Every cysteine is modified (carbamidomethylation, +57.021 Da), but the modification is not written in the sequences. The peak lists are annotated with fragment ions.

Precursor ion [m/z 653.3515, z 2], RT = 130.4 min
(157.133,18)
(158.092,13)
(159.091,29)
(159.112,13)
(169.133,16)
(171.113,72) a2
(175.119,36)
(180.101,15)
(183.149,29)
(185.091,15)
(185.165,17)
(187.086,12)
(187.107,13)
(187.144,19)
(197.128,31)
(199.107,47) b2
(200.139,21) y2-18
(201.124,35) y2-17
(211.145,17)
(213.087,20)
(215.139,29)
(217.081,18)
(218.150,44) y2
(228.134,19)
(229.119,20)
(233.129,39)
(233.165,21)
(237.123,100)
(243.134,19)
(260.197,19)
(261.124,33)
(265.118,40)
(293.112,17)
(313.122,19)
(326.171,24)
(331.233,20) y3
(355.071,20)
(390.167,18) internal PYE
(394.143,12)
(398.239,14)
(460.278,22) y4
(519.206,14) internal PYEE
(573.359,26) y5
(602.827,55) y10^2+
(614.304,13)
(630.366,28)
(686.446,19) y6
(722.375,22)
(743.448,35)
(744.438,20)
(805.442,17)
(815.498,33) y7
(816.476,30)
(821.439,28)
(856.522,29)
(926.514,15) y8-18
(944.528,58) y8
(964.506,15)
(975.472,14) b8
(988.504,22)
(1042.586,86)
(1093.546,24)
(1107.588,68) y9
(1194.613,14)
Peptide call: TPYEELLEIAK
ID confidence: 0.99
Runners-up: none
Chemical formula: C60H96N12O20
Share of listed intensity explained: 33%
Bonds covered: 9 of 10
Organism: Aquifex aeolicus
Neutral mass: 1304.688 Da
Residues whose order the peaks leave open: A10-K11

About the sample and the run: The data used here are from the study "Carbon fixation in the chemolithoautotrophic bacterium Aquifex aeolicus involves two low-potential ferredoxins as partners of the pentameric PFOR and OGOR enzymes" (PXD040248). Sample source (organism): Aquifex aeolicus. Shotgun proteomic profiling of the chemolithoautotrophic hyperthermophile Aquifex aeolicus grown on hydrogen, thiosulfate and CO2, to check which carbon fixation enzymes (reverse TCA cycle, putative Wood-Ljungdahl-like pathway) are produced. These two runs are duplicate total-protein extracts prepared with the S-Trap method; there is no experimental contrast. Conditions of this sample: strain: VF5; material: cells; medium: SME mineral medium with thiosulfate under H2/CO2; time: late exponential phase; extract: total protein extract (5% SDS), S-Trap digestion. Protease: trypsin. The instrument was Q Exactive, and the fragmentation method was HCD.